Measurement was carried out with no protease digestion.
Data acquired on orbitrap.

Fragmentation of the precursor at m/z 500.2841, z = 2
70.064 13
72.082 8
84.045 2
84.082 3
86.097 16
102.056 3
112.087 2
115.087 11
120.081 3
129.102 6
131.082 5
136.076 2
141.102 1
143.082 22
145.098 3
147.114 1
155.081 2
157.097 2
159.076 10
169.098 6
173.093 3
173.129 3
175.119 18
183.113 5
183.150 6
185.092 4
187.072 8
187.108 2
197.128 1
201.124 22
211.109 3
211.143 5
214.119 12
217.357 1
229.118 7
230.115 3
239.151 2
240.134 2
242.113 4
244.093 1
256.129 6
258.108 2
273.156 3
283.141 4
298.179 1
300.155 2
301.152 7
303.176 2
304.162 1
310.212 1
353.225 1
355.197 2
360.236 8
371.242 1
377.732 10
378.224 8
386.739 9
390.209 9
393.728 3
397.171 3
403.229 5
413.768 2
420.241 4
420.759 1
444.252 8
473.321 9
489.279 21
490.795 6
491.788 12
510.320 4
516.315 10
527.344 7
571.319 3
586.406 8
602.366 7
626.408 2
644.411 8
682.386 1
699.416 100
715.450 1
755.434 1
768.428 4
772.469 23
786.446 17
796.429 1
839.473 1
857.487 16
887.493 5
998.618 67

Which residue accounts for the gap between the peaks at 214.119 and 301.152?
A difference of 87.033 is observed; it matches serine (S), residue mass 87.032.

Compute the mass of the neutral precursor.
998.554 Da; that is (m/z − 1.00728) times 2.

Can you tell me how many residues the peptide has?
11 residues long.

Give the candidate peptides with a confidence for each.
AAASPIVSGAR
Conf.: 99%

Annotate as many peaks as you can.
m/z 70.06: immonium P
m/z 72.08: immonium V
m/z 86.10: immonium L/I
m/z 112.09: immonium R-NH3
m/z 115.09: a2
m/z 131.08: int AS-CO
m/z 143.08: b2
m/z 157.10: int SP-CO
m/z 159.08: int AS
m/z 169.10: int VS-H2O
m/z 175.12: y1
m/z 183.15: int PI-CO
m/z 185.09: int SP
m/z 187.11: int VS
m/z 211.14: int PI
m/z 214.12: b3
m/z 230.12: int AAS
m/z 256.13: int ASP
m/z 273.16: a4
m/z 283.14: b4-H2O
m/z 298.18: int SPI
m/z 301.15: b4
m/z 303.18: y3
m/z 310.21: int PIV
m/z 390.21: y4
m/z 393.73: y8++
m/z 420.24: y9-H2O++
m/z 489.28: y5
m/z 602.37: y6
m/z 682.39: y7-NH3
m/z 699.42: y7
m/z 786.45: y8
m/z 839.47: y9-H2O
m/z 857.49: y9

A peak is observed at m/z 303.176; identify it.
That peak, m/z 303.176, is y3: the last 3 residues (GAR), charge 1+.